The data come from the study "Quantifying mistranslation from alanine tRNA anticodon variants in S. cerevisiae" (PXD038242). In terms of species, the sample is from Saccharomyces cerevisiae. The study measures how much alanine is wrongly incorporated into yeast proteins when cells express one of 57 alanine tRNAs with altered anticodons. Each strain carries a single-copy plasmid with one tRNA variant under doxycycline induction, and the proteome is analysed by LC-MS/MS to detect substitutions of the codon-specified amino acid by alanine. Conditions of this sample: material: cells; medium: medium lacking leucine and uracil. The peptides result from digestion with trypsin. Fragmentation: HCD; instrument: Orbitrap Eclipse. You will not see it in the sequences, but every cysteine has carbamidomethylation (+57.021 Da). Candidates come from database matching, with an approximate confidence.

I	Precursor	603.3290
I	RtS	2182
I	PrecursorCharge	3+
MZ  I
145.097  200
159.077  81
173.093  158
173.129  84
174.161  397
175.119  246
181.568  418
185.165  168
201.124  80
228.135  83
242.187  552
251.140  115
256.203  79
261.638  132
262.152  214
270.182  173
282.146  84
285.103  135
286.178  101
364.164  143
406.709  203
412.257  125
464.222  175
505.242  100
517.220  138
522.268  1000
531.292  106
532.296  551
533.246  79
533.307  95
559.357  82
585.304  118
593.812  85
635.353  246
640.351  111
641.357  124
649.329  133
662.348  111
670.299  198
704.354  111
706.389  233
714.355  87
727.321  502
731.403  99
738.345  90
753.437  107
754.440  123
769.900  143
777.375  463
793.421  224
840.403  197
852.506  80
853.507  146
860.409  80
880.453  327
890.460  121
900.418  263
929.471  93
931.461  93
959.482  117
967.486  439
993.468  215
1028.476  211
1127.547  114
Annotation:
* 175.119 = y1+
* 262.152 = y2+
* 714.355 = y6+
* 900.418 = y8+
* 1028.476 = y9+
* 1127.547 = y10+
* 649.329 = y11++
* 769.900 = y13++
* 270.182 = b2+
* 704.354 = y12-H2O++
* 242.187 = a2+
Match: K[+42.0106]VLQK[+42.0106]VQGESHIDSR (0.90)
Mods: acetylation on K1 and acetylation on K5; Precursor mass error: +3.5 ppm; Intensity explained: 19%; Bond coverage: 8 of 14; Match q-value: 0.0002; Source protein: Regulatory protein SIR4 (SIR4, P11978); Residues: 493-507; Protein's organism: Saccharomyces cerevisiae; Measured neutral mass: 1806.965 Da; Order taken from the database: K1-V2, L3-Q4, G8-E9, S10-D13